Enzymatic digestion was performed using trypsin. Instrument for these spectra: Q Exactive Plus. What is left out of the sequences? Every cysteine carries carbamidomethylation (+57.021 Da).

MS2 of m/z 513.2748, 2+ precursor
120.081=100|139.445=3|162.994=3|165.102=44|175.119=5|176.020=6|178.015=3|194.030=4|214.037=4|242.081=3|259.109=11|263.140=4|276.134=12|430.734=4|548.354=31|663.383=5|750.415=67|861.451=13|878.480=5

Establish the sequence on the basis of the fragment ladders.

Precursor (2+) at m/z 513.2748: neutral mass 1024.535 Da.

From a start of water plus a proton (19.018), the y ions read from the C-terminal end:
y1 175.119: +156.101 = R
y 548.354: +373.235 = an unassigned stretch
y 663.383: +115.029 = D
y 750.415: +87.032 = S
y 878.480: +128.065 = Q
Intact peptide (MH+) less the final y ion: 147.06 = F

These singly charged ions give only part of the sequence: FQSD[gap 373.235]R.

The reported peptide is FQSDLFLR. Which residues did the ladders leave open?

LFL accounts for the 373.235 gap (calc. 373.237).
Calculated mass 1024.534 Da; observed 1024.535 Da.

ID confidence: 0.99
Peak identities: F immonium at 120.081; y6 at 750.415; y4 at 548.354; y7-NH3 at 861.451; b2 at 276.134; b2-NH3 at 259.109; y1 at 175.119; y7 at 878.480; y5 at 663.383; y7-H2O++ at 430.734